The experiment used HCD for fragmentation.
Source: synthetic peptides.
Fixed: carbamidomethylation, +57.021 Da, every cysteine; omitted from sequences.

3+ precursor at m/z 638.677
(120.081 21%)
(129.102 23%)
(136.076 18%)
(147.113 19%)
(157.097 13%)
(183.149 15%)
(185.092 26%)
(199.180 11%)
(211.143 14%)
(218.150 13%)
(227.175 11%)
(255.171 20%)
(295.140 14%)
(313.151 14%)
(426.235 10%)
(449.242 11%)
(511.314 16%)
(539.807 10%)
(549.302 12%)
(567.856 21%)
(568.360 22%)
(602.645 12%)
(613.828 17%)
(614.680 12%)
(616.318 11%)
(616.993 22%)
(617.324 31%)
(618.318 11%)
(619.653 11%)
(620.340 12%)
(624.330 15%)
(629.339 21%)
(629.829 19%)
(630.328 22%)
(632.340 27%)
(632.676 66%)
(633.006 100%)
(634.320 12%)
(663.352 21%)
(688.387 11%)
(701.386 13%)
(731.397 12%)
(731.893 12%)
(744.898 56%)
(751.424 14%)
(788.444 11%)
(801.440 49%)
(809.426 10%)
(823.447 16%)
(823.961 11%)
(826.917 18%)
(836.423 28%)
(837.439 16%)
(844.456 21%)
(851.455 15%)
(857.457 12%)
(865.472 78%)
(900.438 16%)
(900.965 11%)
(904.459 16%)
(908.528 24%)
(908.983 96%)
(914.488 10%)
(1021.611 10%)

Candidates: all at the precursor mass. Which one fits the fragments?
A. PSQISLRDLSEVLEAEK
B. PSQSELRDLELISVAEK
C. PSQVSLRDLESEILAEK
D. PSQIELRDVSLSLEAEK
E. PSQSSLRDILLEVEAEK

Answer: A

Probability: 99%
Fragment annotation: y1-H2O = 129.102 | y1 = 147.113 | a2 = 157.097 | b2 = 185.092 | b3-H2O = 295.140 | b3 = 313.151 | b4 = 426.235 | b8 2+ = 449.242 | b10 2+ = 549.302 | b11 2+ = 613.828 | p-H2O 3+ = 632.676 | p-NH3 3+ = 633.006 | b12 2+ = 663.352 | y6 = 688.387 | y12 2+ = 701.386 | y13 2+ = 744.898 | y14 2+ = 801.440 | y15 2+ = 865.472 | y8 = 904.459 | y16 2+ = 908.983